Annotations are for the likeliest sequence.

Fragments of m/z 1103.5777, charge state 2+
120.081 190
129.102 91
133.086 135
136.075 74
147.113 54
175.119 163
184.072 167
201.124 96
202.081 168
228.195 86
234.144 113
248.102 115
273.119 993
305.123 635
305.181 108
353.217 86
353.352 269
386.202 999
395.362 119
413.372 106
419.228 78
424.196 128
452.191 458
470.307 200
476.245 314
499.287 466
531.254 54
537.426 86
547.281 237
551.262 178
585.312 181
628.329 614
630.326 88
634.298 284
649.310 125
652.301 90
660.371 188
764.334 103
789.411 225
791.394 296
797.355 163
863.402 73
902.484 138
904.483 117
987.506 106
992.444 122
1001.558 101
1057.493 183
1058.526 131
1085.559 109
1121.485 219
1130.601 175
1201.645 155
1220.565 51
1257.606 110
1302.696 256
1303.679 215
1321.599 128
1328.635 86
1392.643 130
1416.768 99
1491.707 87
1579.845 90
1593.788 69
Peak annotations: 386.202 b4, 273.119 b3, 628.329 b6, 499.287 b5, 476.245 y5, 791.394 b7, 1302.696 y13, 547.281 y6, 789.411 y8, 660.371 y7, 1130.601 y11, 202.081 b2, 184.072 b2-18, 1201.645 y12, 902.484 y9, 904.483 b8, 234.144 y2, 305.181 y3, 987.506 b9-18, 1001.558 y10, 129.102 y1-18, 419.228 y4, 136.075 immonium Y, 147.113 y1
First choice: (carb)-SAAILEYLTAEVLELAGNASK
Reliability: confident, 99%
Chemical formula: C97H160N24O34 | Error: -5.5 ppm | Measured neutral mass: 2205.141 Da

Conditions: The biological material was derived from Homo sapiens. Conditions of this sample: run type: fraction series; strain: HEK293; material: cells; dose: 250 µg peptide; fraction: 01. The spectra were recorded with HCD fragmentation.